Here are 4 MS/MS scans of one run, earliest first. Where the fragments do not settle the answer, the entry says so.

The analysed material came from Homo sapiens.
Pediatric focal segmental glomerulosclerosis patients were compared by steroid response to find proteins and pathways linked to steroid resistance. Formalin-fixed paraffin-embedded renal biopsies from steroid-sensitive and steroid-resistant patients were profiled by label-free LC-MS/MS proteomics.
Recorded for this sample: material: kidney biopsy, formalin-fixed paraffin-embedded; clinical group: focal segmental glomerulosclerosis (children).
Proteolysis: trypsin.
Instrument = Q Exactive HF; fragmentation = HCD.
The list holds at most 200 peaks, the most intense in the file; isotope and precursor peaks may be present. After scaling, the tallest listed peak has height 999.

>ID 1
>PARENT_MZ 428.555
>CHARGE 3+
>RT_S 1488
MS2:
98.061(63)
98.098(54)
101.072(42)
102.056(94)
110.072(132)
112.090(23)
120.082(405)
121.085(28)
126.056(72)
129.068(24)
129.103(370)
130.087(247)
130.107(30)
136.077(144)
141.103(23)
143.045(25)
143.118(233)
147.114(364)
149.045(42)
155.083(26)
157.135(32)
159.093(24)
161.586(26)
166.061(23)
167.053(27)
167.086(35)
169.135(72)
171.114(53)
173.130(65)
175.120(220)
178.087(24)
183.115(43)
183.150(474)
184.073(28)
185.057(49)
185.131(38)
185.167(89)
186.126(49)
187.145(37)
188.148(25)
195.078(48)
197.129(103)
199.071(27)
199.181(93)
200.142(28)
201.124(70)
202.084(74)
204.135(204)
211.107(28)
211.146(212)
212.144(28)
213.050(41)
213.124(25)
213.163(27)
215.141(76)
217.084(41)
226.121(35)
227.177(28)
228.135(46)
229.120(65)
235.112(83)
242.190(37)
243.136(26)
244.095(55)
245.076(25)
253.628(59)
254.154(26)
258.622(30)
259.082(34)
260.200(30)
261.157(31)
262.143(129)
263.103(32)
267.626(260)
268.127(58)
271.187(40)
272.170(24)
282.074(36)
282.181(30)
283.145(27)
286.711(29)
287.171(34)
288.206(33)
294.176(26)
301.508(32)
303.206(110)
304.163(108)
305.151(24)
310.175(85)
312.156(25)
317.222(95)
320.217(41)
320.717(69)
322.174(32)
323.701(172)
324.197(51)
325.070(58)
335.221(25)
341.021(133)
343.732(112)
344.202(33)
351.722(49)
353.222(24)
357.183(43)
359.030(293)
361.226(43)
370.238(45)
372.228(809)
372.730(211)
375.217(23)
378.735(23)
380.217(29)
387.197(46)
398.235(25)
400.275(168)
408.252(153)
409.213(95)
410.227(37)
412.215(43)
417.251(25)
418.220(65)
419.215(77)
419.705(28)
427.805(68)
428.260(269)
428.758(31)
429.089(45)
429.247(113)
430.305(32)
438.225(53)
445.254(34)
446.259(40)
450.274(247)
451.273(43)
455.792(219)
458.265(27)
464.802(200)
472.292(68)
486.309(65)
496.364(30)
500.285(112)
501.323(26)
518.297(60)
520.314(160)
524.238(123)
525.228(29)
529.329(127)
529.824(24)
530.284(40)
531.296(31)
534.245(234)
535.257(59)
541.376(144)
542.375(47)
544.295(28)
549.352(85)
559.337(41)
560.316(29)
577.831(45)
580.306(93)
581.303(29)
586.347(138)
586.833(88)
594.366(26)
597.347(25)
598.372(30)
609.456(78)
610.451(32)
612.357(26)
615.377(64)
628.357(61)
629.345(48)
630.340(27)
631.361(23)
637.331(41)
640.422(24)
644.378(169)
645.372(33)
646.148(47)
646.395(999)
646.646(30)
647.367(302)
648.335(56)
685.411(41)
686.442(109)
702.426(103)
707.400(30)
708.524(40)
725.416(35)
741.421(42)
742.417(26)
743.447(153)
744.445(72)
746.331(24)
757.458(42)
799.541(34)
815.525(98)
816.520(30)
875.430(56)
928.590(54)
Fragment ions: 147.114: y1+, 262.143: y2+, 409.213: y3+, 524.238: y4+, 637.331: y5+, 166.061: b1+, 161.586: b2++, 419.215: b3+, 534.245: b4+, 267.626: b4++, 875.430: b7+, 438.225: b7++, 129.103: y1-H2O+, 130.087: y1-NH3+, 258.622: b4-H2O++, 110.072: imm. H, 120.082: imm. F, 121.085: imm. F M+1, 130.107: y1-H2O+ M+1, 268.127: b4++ M+1
Match: [Formyl]-HRPDLIDFDK
Match confidence: 60%
Observed mass: 1282.643 Da

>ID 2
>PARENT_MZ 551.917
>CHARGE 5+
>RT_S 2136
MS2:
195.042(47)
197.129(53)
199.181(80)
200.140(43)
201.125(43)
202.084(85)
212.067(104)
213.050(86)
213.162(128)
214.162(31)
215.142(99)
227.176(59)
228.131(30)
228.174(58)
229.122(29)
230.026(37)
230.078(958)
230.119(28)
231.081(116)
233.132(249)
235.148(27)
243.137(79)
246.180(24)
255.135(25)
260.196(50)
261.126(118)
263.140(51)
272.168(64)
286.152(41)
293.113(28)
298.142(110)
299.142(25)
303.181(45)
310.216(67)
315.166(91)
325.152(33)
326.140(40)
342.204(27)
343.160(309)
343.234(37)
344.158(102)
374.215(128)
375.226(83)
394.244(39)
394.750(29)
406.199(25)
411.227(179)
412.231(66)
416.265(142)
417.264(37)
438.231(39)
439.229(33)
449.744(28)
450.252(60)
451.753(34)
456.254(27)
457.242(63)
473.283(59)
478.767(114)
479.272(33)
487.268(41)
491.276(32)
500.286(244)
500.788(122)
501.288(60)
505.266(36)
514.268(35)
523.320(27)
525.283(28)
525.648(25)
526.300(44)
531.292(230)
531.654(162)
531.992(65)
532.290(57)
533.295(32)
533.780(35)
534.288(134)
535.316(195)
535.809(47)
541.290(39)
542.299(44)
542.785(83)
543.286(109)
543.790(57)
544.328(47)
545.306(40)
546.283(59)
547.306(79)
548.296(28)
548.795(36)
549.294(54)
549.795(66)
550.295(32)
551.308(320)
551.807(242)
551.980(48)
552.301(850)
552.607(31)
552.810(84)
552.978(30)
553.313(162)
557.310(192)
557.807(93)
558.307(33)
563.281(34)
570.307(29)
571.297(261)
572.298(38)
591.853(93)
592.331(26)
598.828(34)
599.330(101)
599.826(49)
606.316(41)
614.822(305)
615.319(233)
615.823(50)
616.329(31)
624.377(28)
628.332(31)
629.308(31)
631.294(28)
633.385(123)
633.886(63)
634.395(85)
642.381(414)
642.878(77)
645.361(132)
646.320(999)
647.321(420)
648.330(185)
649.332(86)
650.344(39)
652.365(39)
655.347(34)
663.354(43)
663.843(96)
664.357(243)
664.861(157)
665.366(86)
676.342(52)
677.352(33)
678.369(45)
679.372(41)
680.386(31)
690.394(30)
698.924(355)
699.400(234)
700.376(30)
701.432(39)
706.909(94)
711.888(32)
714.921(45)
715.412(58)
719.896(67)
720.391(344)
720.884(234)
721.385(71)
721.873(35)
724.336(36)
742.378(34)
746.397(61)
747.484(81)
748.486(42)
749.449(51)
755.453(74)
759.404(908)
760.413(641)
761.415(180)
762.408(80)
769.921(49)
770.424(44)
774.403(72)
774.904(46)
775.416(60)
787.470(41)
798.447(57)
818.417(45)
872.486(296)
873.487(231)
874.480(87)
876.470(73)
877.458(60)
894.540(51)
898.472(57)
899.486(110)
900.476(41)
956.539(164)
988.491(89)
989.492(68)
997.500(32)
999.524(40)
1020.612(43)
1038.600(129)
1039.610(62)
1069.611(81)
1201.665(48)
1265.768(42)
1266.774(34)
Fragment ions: 473.283: y4+, 544.328: y5+, 645.361: y6+, 787.470: y7+, 394.244: y7++, 451.753: y8++, 500.286: y9++, 557.310: y10++, 614.822: y11++, 664.357: y12++, 774.403: y14++, 228.174: b2+, 1265.768: b12+, 633.385: b12++, 714.921: b13++, 456.254: y4-NH3+, 491.276: y9-H2O++, 548.296: y10-H2O++, 548.795: y10-NH3++, 606.316: y11-NH3++, 655.347: y12-H2O++, 624.377: b12-H2O++, 755.453: b14-H2O++, 394.750: y7++ M+1, 500.788: y9++ M+1, 501.288: y9++ M+2, 557.807: y10++ M+1, 558.307: y10++ M+2, 615.319: y11++ M+1, 615.823: y11++ M+2, 616.329: y11++ M+3, 633.886: b12++ M+1, 664.861: y12++ M+1, 665.366: y12++ M+2, 774.904: y14++ M+1, 1266.774: b12+ M+1
Match: VKPIRPIGIFSGYVDNPDK[Methyl]TAANIR
Match confidence: 30%
Alternative assignments: VKPIRPIGIFSGYVDNPD[Methyl]KTAANIR, 5%
The site of the modification is ambiguous.
Observed mass: 2754.549 Da

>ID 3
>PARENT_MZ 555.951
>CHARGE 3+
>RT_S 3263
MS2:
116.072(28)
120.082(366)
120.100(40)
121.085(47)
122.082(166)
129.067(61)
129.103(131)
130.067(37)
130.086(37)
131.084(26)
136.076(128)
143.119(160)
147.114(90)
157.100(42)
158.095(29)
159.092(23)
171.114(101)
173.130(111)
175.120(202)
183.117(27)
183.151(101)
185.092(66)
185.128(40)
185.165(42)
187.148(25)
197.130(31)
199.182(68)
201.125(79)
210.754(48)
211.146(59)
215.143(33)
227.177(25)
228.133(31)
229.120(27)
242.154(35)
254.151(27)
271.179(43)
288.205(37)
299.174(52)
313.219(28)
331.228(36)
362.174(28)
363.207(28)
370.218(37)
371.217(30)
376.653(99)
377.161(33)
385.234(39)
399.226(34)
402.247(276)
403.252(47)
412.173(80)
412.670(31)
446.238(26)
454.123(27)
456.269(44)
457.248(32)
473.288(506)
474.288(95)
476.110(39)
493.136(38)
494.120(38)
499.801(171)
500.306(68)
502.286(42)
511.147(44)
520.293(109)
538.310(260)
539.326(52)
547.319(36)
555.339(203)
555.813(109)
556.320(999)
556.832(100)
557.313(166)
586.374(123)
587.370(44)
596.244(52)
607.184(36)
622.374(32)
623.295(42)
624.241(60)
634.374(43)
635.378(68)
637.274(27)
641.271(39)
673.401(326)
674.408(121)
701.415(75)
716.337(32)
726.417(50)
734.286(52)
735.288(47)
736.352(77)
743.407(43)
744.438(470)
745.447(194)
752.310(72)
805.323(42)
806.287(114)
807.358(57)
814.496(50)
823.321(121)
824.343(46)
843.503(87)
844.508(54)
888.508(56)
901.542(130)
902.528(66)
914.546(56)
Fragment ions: 175.120: y1+, 288.205: y2+, 402.247: y4+, 473.288: y5+, 586.374: y6+, 673.401: y7+, 744.438: y8+, 843.503: y9+, 914.546: y10+, 454.123: b4+, 511.147: b5+, 624.241: b6+, 823.321: b8+, 158.095: y1-NH3+, 271.179: y2-NH3+, 726.417: y8-H2O+, 493.136: b5-H2O+, 494.120: b5-NH3+, 734.286: b7-H2O+, 805.323: b8-H2O+, 806.287: b8-NH3+, 228.133: internal GGI, 299.174: internal GLQ, 403.252: y4+ M+1, 474.288: y5+ M+1, 674.408: y7+ M+1, 735.288: b7-H2O+ M+1, 745.447: y8+ M+1, 844.508: y9+ M+1
Match: QC[Trioxidation]SSGLQAVASIAGGIR
Match confidence: 85%
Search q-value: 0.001 | Taxon: Homo sapiens | Observed mass: 1664.831 Da

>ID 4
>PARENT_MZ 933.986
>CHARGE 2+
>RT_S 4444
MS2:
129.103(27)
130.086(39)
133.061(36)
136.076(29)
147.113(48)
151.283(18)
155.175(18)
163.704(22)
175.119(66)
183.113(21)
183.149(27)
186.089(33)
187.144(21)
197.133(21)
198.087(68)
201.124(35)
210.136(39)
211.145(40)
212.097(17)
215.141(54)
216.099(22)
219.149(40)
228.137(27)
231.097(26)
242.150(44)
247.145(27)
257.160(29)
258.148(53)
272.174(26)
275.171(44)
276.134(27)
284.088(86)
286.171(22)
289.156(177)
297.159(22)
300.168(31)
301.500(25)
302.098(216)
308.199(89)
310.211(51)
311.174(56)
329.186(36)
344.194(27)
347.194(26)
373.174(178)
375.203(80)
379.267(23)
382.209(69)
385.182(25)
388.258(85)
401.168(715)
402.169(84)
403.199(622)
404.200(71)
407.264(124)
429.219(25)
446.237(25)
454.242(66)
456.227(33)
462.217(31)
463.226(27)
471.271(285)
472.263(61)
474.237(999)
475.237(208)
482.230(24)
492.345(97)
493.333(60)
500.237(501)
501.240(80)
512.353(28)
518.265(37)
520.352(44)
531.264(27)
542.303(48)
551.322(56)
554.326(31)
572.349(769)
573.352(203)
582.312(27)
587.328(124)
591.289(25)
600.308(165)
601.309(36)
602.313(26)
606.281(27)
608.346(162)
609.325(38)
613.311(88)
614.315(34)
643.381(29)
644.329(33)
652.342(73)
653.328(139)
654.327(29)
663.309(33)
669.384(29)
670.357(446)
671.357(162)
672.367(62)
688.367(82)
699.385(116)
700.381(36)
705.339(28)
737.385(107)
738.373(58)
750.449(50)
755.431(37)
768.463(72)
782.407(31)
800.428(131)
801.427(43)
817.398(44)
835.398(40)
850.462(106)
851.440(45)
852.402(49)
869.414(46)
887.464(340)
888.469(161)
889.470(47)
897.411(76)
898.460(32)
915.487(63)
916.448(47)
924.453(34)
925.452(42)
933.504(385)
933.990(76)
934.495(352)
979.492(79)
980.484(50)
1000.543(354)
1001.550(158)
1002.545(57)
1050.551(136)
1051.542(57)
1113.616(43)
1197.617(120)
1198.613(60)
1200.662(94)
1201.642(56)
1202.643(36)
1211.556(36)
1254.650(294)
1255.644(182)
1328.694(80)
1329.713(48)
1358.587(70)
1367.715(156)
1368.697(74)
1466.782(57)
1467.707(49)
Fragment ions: 147.113: y1+, 275.171: y2+, 388.258: y3+, 551.322: y4+, 608.346: y5+, 737.385: y6+, 850.462: y7+, 979.492: y8+, 1050.551: y9+, 1197.617: y10+, 1254.650: y11+, 1367.715: y12+, 1466.782: y13+, 302.098: b3+, 401.168: b4+, 500.237: b5+, 613.311: b6+, 817.398: b8+, 129.103: y1-H2O+, 130.086: y1-NH3+, 257.160: y2-H2O+, 258.148: y2-NH3+, 284.088: b3-H2O+, 482.230: b5-H2O+, 652.342: b7-H2O+, 373.174: a4+, 925.452: precursor-NH3++, 276.134: internal GFA, 136.076: imm. Y, 402.169: b4+ M+1, 501.240: b5+ M+1, 614.315: b6+ M+1, 1198.613: y10+ M+1, 1255.644: y11+ M+1
Match: [Formyl]-ASDVVLGFAELEGYLQK
Match confidence: 85%
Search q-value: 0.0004 | Taxon: Homo sapiens | Observed mass: 1865.957 Da